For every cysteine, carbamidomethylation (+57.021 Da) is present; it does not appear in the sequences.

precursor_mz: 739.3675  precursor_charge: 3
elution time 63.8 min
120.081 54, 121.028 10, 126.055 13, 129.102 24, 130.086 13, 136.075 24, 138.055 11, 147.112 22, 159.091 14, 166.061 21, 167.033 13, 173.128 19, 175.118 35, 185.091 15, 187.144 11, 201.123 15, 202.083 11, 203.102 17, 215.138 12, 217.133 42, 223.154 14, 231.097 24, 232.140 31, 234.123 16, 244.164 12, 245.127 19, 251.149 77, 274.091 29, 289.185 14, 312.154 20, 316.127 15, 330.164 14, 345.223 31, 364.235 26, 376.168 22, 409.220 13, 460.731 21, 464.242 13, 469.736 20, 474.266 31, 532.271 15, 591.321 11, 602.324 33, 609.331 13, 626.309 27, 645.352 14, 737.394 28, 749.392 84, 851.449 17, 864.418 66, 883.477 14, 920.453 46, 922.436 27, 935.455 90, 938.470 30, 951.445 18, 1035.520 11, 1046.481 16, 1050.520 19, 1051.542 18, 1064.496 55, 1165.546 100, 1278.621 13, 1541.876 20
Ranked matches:
#1 LHLGSTQNSLTEADFQELGR (prob. 0.99)
Mass error: -2.8 ppm; Explained intensity: 64%; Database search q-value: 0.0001; Protein: Vacuolar protein sorting-associated protein 4B (Vps4b, P46467); Observed mass: 2215.081 Da; Stretches of unproven order: L1-H2, G4-T6, N8-S9
Interpreted peaks: 120.081 (imm. F), 173.128 (SL-CO internal), 175.118 (y1), 187.144 (LT-CO internal), 201.123 (SL internal), 202.083 (NS internal), 203.102 (TE-CO internal), 215.138 (LT internal), 223.154 (a2), 231.097 (TE internal), 232.140 (y2), 251.149 (b2), 345.223 (y3), 364.235 (b3), 460.731 (b9-H2O^2), 469.736 (b9^2), 474.266 (y4), 591.321 (b6-H2O), 602.324 (y5), 609.331 (b6), 737.394 (b7), 749.392 (y6), 864.418 (y7), 920.453 (b9-H2O), 935.455 (y8), 938.470 (b9), 1046.481 (y9-H2O), 1051.542 (b10), 1064.496 (y9), 1165.546 (y10), 1278.621 (y11)

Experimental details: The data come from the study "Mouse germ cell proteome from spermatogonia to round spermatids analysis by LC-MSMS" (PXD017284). Derived from Mus musculus. Experimental condition: material: male germ cells; fraction: fraction 2. Proteolysis: trypsin. Tandem mass spectra were obtained on Q Exactive HF by means of HCD fragmentation.